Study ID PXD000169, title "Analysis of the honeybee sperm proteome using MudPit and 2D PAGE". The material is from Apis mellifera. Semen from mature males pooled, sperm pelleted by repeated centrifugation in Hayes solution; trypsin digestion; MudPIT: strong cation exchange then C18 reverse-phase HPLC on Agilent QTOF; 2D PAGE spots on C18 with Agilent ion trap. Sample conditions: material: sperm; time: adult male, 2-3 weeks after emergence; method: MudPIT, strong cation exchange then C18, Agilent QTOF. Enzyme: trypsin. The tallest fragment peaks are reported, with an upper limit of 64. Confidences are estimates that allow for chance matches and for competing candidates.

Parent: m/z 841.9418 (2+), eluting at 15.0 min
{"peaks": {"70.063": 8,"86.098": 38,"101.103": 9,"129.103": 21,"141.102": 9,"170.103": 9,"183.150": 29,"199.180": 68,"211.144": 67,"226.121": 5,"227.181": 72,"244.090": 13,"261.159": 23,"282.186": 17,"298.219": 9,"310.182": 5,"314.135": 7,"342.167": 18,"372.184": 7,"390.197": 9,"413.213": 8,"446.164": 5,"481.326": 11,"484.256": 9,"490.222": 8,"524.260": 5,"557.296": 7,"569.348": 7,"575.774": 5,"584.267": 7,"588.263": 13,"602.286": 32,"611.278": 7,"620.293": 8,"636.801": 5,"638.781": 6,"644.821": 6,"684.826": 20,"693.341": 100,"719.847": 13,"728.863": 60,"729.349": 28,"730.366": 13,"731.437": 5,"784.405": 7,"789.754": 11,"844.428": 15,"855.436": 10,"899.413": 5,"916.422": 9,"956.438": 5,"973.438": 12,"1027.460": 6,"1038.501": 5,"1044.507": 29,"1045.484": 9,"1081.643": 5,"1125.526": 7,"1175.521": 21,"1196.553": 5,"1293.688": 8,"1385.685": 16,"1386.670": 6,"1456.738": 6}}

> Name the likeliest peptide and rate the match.
1. LLAPLMAENKPDENK (confidence 99%)

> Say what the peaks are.
70.063 is imm P | 86.098 is imm L/I | 129.103 is y1-H2O+ | 183.150 is int(PL-CO) | 199.180 is a2+ | 211.144 is int(PL) | 227.181 is b2+ | 261.159 is y2+ | 282.186 is int(LAP) | 298.219 is b3+ | 372.184 is y3-H2O+ | 390.197 is y3+ | 584.267 is y5-H2O+ | 588.263 is y10++ | 602.286 is y5+ | 644.821 is y11++ | 684.826 is y12-NH3++ | 693.341 is y12++ | 719.847 is y13-H2O++ | 728.863 is y13++ | 730.366 is y6+ | 844.428 is y7+ | 956.438 is y8-NH3+ | 973.438 is y8+ | 1027.460 is y9-NH3+ | 1044.507 is y9+ | 1081.643 is b10+ | 1175.521 is y10+ | 1293.688 is b12+ | 1385.685 is y12+ | 1386.670 is y12+ isotope | 1456.738 is y13+

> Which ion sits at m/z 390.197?
The ion y3+ gives the peak at m/z 390.197; it corresponds to the last 3 residues (ENK), charge 1+.

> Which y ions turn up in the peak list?
y2, y3, y5, y6, y7, y8, y9, y10, y11, y12 and y13.

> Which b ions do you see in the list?
b2, b3, b10 and b12.